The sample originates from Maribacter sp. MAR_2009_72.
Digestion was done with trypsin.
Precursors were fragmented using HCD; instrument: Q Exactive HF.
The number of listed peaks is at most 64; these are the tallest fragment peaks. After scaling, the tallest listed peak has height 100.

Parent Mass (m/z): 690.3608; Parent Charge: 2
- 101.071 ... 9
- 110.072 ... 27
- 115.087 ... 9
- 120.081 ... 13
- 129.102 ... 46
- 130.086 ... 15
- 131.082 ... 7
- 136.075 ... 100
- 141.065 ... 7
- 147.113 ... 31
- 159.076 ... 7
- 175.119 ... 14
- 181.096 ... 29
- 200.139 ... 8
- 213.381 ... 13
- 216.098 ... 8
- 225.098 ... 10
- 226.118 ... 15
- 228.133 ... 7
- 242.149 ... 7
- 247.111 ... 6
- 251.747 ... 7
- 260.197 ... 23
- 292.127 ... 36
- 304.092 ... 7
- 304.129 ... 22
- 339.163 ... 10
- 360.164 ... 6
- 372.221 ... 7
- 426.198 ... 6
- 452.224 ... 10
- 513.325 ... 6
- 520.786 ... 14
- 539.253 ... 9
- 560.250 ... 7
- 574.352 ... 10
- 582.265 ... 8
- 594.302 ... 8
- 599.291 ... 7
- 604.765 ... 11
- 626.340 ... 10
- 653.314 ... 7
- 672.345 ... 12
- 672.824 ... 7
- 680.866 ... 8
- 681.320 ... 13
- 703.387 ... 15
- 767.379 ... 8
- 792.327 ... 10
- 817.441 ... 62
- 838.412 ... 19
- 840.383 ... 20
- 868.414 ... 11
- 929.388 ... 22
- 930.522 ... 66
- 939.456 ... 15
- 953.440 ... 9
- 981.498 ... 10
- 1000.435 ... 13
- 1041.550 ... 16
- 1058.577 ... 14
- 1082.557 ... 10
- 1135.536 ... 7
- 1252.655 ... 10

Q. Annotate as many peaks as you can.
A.
136.08 → imm Y
930.52 → y8
817.44 → y7
129.10 → y1-H2O
292.13 → int YQ
147.11 → y1
260.20 → y2
304.13 → b3-H2O
1041.55 → y9-NH3
130.09 → y1-NH3
703.39 → y6
1058.58 → y9
520.79 → y9-H2O²⁺
574.35 → y5
101.07 → imm Q
200.14 → int LN-CO
216.10 → int NT
131.08 → a2
159.08 → b2
228.13 → int LN
242.15 → int QL
141.07 → b2-H2O

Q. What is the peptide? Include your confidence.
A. GTYQLNENTVLK
Certainty: very high, 99%

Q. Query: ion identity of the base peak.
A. m/z 136.075 is identified as imm Y, representing the immonium ion of tyrosine.